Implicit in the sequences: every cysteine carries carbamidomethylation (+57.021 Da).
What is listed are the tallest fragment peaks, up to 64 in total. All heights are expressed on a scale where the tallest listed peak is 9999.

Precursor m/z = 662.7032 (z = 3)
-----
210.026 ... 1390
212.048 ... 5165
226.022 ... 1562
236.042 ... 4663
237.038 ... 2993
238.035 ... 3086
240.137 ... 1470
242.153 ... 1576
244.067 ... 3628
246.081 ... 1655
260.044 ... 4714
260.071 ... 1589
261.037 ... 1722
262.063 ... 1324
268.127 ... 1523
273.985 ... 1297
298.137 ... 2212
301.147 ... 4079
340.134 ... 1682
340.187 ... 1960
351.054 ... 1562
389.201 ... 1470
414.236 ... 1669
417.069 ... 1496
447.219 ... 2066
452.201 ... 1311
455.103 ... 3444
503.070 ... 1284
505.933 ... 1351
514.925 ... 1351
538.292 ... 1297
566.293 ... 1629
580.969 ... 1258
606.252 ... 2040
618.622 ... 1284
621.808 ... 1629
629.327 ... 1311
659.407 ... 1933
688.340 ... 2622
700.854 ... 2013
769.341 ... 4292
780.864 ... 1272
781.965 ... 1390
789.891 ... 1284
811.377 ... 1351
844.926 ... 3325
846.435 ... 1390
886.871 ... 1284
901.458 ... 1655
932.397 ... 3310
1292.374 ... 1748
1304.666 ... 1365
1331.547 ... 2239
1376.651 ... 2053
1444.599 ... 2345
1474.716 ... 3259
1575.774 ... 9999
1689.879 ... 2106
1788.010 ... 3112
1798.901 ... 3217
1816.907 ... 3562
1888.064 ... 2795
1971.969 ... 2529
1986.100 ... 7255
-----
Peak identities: 1788.010 is y16, 538.292 is b5, 1986.100 is precursor
What it could be:
* TPPEISVTTANKPLYINK [low, 60%]
* none of these [low, 40%]

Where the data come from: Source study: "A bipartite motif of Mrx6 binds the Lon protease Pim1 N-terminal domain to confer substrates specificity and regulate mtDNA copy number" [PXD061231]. Species of origin: Saccharomyces cerevisiae. The sample: material: mitochondria. The protein sample was treated with trypsin for digestion. These spectra were measured on impact II. Peaks come from MaxQuant's processed lists, in which most multiply charged fragments are given as 1+.